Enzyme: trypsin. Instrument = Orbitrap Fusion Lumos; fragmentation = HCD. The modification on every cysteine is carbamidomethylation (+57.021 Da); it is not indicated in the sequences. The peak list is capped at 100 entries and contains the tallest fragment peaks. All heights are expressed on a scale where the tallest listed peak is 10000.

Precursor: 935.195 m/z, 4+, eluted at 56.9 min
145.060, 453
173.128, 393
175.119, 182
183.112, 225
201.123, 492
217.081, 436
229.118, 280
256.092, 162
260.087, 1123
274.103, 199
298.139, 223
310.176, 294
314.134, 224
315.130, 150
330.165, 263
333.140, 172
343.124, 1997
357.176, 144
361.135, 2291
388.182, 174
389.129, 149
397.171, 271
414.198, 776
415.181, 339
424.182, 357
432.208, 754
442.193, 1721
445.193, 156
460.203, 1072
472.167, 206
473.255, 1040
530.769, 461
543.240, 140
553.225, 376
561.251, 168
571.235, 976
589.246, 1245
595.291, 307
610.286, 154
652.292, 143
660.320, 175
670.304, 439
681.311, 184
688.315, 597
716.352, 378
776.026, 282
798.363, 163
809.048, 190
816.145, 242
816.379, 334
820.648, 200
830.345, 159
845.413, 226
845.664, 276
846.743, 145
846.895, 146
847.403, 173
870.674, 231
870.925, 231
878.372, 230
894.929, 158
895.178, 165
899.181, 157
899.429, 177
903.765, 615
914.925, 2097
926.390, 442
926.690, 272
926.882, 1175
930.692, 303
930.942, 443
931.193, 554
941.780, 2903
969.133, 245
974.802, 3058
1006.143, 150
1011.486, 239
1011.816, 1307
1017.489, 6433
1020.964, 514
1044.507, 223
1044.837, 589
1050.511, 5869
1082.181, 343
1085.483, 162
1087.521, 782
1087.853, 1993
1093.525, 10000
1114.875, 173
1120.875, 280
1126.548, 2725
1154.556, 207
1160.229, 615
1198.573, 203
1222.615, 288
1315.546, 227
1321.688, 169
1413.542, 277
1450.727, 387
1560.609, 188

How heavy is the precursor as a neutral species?
3736.751 Da, found by subtracting 1.00728 from the m/z and multiplying the difference by 4.

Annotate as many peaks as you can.
y1 (175.119), y8 2+ (473.255), y9 2+ (530.769), y10 2+ (595.291), y12 2+ (716.352), y15 2+ (914.925), y15 3+ (610.286), y17 2+ (1020.964), y18 2+ (1085.483), y19 3+ (776.026), y20 3+ (809.048), y21 3+ (846.743), y23 3+ (903.765), y24 3+ (941.780), y25 3+ (974.802), y26 3+ (1017.489), y27 3+ (1050.511), y28 3+ (1093.525), y29 3+ (1126.548), y30 3+ (1160.229), y31 3+ (1198.573), y31 4+ (899.181), b2 (145.060), b3 (260.087), b4 (361.135), b5 (460.203), b6 (589.246), b7 (688.315), b8 (816.379), b4-H2O (343.124), b5-H2O (442.193), b6-H2O (571.235), b7-H2O (670.304), b8-H2O (798.363), a4 (333.140), a5 (432.208), a6 (561.251), a7 (660.320), p-H2O 4+ (930.692), p-NH3 4+ (930.942), internal TV-CO (173.128), internal TV-H2O (183.112), internal TV (201.123), internal DT (217.081), internal VE (229.118), internal GDT-H2O (256.092), internal GDT (274.103), internal TVE (330.165), internal EVQ (357.176), internal DTVE (445.193), y31 4+ isotope (899.429), p-NH3 4+ isotope (931.193)

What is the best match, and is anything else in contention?
1. SGDTVEVQVNGNLVREPDHMELEEDRAGQLNMR (prob. 99%)